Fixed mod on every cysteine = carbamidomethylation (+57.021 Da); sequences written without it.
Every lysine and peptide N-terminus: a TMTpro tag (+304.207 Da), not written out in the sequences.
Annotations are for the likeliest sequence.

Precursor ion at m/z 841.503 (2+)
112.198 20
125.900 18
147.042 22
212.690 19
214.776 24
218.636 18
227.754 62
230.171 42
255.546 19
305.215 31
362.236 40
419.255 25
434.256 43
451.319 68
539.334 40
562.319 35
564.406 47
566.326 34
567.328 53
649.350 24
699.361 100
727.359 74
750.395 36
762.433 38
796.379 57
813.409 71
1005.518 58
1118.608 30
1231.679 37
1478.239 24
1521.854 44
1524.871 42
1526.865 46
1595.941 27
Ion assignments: 451.319 = y1, 564.406 = y2, 434.256 = b1, 562.319 = b2, 649.350 = b3, 762.433 = b4, 1005.518 = b6, 1118.608 = b7, 1231.679 = b8, 305.215 = cleaved tag
Interpretation: EQSLENLIK - almost certain, 99%
Molecular formula: C62[13C]14H130N14[15N]4O23
Calculated mass: 1680.9907 Da
Intensity explained: 30%
Bond coverage: 7 of 8
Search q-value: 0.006
Source protein: Diphthine methyl ester synthase (DPH5, Q9H2P9)
Precursor neutral mass: 1680.991 Da
Stretches of unproven order: E5-N6

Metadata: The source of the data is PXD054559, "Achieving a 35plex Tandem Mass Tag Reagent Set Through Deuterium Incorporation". Sample organism: Homo sapiens. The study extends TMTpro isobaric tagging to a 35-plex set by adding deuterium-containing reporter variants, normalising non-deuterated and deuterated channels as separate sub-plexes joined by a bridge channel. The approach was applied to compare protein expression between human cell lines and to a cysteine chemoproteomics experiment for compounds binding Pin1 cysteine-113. Sample details: material: cells. The enzyme used for digestion was trypsin. The peptide ions were fragmented by HCD.